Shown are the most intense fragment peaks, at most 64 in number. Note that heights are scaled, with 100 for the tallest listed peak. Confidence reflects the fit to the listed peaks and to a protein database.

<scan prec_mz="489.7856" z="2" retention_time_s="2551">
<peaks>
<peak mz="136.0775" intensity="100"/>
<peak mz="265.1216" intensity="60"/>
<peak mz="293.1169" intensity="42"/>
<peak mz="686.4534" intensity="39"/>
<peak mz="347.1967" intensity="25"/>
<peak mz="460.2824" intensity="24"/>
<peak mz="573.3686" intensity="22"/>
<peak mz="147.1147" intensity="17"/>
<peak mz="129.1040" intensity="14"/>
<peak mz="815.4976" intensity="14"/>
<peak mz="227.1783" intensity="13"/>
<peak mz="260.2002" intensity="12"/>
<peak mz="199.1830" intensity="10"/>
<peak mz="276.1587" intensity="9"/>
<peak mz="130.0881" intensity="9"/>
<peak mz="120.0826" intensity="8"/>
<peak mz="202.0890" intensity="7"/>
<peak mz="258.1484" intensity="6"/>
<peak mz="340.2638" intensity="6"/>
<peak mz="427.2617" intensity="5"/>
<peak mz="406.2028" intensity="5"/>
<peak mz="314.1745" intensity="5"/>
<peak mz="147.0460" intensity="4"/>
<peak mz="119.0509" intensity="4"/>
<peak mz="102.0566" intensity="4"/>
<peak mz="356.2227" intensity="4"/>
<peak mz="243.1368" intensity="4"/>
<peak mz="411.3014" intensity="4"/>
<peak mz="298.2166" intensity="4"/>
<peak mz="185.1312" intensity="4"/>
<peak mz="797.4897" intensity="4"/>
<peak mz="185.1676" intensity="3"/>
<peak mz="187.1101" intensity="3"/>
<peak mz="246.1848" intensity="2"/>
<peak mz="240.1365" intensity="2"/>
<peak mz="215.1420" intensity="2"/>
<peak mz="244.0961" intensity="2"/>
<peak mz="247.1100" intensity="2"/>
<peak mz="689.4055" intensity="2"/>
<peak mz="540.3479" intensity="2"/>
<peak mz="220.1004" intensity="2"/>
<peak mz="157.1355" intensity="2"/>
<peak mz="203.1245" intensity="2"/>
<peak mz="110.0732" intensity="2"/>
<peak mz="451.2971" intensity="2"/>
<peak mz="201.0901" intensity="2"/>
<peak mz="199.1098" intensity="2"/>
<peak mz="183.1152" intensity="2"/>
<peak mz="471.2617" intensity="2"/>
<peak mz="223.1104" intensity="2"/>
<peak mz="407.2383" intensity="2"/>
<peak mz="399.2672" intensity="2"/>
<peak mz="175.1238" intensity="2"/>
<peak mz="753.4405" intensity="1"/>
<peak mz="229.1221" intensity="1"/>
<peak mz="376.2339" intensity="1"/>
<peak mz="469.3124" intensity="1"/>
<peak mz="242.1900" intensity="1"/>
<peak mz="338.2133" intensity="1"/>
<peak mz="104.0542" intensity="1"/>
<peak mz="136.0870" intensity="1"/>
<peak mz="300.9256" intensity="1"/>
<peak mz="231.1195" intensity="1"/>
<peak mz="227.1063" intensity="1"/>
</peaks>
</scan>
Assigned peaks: 102.0566 imm(E) | 129.1040 y1-H2O | 130.0881 y1-NH3 | 136.0775 imm(Y) | 147.1147 y1 | 157.1355 internal IA-CO | 185.1312 internal IA | 199.1830 internal II-CO | 201.0901 internal AE | 215.1420 internal EI-CO | 227.1783 internal II | 243.1368 internal EI | 258.1484 y2-H2O | 265.1216 a2 | 276.1587 y2 | 293.1169 b2 | 298.2166 internal IIA | 314.1745 internal IAE | 338.2133 internal EII-H2O | 340.2638 internal III | 347.1967 y3 | 356.2227 internal EII | 406.2028 b3 | 411.3014 internal IIIA | 427.2617 internal IIAE | 460.2824 y4 | 573.3686 y5 | 686.4534 y6 | 797.4897 y7-H2O | 815.4976 y7
Best candidate: YEIIIAEK - 0.99
Modified residues: none
Error: +13.6 ppm
Matched intensity: 84%
Bond coverage: 7 of 7
Protein: tRNA (Adenine(22)-N(1))-methyltransferase TrmK (CKN69_09835, A0A7Z8CZ01)
Residues: 156-163
Order taken from the database: none

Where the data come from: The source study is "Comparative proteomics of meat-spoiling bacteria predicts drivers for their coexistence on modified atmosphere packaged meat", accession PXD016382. The protease here was trypsin. MS2 spectra: HCD, acquired on Q Exactive HF-X.